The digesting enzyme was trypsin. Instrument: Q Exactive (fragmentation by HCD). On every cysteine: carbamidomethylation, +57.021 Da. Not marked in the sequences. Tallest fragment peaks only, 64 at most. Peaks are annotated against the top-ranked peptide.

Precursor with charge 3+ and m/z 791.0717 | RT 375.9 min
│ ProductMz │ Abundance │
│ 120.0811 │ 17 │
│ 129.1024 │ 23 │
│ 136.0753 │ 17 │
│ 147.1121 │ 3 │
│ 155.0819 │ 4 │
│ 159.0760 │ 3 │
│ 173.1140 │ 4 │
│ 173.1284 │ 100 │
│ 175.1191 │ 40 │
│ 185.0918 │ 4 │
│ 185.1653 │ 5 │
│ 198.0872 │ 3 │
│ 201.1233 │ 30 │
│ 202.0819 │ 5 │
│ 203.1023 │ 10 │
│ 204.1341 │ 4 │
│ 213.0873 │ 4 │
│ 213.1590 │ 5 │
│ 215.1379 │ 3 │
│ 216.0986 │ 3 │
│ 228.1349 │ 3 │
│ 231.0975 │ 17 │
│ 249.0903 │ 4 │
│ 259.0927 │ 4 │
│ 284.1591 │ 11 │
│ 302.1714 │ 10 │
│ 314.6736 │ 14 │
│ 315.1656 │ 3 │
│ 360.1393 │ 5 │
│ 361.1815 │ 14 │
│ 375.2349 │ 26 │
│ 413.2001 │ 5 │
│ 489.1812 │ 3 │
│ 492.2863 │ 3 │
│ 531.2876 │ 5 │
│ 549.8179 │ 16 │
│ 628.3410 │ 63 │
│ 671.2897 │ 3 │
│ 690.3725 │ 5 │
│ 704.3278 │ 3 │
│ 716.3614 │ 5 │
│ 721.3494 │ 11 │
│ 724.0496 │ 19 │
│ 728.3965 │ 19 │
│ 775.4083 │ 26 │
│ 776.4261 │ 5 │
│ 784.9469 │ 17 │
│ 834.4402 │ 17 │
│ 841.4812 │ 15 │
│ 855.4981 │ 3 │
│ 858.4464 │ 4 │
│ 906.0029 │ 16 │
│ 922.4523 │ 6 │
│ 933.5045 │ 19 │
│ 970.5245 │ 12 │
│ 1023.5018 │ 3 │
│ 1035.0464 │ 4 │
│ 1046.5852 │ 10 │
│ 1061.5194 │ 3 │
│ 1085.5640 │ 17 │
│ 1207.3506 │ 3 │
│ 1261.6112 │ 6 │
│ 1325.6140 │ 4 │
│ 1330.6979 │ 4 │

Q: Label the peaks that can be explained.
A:
175.1191,y1
361.1815,y3
531.2876,y5
628.3410,y6
314.6736,y6 2+
775.4083,y7
922.4523,y8
1023.5018,y9
1325.6140,y13
721.3494,b6
834.4402,b7
933.5045,b8
1046.5852,b9
858.4464,y8-CH4SO
1261.6112,y13-CH4SO
704.3278,b6-NH3
1330.6979,b13-H2O
198.0872,internal GGT-H2O
202.0819,internal SGG
216.0986,internal GGT
315.1656,internal SNI
120.0811,imm F
136.0753,imm Y

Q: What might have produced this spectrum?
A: KDLYSNIVLSGGTTM[Oxidation]FPGIADR (high)